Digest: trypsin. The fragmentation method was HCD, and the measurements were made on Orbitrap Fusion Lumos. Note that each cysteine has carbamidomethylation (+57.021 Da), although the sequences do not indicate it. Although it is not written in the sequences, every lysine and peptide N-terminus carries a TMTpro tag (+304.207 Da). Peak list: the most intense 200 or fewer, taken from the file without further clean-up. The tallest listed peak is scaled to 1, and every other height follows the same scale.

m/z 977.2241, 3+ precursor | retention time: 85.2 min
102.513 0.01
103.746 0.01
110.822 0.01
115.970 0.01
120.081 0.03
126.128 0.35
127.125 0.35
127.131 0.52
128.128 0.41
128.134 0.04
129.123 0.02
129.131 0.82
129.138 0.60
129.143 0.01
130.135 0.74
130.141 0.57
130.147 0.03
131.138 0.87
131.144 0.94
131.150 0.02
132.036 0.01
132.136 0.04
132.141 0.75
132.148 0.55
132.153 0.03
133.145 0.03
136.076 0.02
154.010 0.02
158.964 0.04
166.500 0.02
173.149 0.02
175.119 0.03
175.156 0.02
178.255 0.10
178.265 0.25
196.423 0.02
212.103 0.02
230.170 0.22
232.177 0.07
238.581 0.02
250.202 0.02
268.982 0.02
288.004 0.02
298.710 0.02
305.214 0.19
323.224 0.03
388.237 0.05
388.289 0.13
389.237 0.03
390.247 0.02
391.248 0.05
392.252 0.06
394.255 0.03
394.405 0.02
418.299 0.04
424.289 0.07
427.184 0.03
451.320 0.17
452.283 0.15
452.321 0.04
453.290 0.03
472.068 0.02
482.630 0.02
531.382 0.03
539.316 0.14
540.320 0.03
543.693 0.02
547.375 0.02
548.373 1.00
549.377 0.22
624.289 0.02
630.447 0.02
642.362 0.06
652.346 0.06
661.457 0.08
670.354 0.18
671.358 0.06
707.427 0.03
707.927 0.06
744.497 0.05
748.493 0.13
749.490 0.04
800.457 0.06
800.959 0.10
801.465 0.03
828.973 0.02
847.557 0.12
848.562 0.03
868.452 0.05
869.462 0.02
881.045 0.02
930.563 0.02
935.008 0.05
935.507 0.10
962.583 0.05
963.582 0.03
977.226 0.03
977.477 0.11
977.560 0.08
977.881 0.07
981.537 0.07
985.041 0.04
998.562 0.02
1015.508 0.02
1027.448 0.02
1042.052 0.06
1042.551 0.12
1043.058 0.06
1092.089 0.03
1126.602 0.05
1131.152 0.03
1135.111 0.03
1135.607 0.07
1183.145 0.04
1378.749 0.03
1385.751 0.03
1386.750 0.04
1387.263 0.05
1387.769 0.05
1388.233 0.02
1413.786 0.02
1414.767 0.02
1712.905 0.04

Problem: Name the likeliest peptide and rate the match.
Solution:
#1 FSMPTLKGEGPDVDVSLPK | high

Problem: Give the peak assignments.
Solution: 451.320 -> y1+, 548.373 -> y2+, 661.457 -> y3+, 748.493 -> y4+, 847.557 -> y5+, 424.289 -> y5++, 962.583 -> y6+, 452.283 -> b1+, 539.316 -> b2+, 670.354 -> b3+, 868.452 -> b5+, 981.537 -> b6+, 707.427 -> b7++, 800.457 -> b9++, 828.973 -> b10++, 935.008 -> b12++, 1042.052 -> b14++, 1135.111 -> b16++, 652.346 -> b3-H2O+, 1126.602 -> b16-NH3++, 1183.145 -> b17-NH3++, 642.362 -> a3+, 977.226 -> precursor+++, 427.184 -> int(PDVD), 744.497 -> int(PTLK), 930.563 -> int(PTLKGE), 120.081 -> imm. F, 305.214 -> intact tag, 126.128 -> tag reporter, 127.125 -> tag reporter, 127.131 -> tag reporter, 128.128 -> tag reporter, 128.134 -> tag reporter, 129.131 -> tag reporter, 129.138 -> tag reporter, 129.143 -> tag reporter, 130.135 -> tag reporter, 130.141 -> tag reporter, 130.147 -> tag reporter, 131.138 -> tag reporter, 131.144 -> tag reporter, 131.150 -> tag reporter, 132.136 -> tag reporter, 132.141 -> tag reporter, 132.148 -> tag reporter, 132.153 -> tag reporter, 133.145 -> tag reporter, 452.321 -> y1+ iso1, 453.290 -> b1+ iso1, 540.320 -> b2+ iso1, 549.377 -> y2+ iso1, 671.358 -> b3+ iso1, 707.927 -> b7++ iso1, 800.959 -> b9++ iso1, 801.465 -> b9++ iso2, 848.562 -> y5+ iso1, 869.462 -> b5+ iso1, 935.507 -> b12++ iso1, 963.582 -> y6+ iso1, 977.560 -> precursor+++ iso1, 1042.551 -> b14++ iso1, 1043.058 -> b14++ iso2, 1135.607 -> b16++ iso1

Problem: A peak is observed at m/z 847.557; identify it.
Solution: The ion y5+ accounts for m/z 847.557: the last 5 residues (VSLPK), charge 1+.